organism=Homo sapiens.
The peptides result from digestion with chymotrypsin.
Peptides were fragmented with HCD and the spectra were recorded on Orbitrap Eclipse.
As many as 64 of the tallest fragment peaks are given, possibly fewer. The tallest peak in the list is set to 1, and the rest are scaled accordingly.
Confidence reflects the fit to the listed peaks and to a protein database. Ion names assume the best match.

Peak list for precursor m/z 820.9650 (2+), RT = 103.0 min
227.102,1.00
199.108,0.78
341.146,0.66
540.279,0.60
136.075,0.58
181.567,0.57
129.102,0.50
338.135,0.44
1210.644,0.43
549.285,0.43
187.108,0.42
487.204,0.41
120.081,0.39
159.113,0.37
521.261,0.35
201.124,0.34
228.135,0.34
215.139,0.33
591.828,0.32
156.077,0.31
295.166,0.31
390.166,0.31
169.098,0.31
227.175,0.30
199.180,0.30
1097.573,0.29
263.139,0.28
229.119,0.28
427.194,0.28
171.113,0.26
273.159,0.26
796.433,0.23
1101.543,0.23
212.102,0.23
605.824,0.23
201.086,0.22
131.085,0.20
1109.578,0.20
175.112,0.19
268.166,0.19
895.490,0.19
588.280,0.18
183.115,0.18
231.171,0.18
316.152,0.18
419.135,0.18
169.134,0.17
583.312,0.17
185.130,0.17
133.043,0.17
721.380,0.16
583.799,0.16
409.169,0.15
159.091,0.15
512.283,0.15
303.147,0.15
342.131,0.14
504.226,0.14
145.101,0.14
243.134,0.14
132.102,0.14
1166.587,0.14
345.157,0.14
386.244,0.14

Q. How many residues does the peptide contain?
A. 15 amino acid residues.

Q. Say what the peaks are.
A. y1 = 132.102; a2 = 171.113; b2 = 199.108; y2 = 231.171; internal SDL = 316.152; b4 = 427.194; a5 = 512.283; b5 = 540.279; b10++ = 549.285; b11++ = 605.824; b7 = 796.433; b8 = 895.490; b10 = 1097.573; b11 = 1210.644

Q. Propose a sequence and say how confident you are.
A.
#1 TPNNIKQVSDLISVL - 99%

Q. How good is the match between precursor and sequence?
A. Theory gives m/z 820.9645; the error is then +0.6 ppm.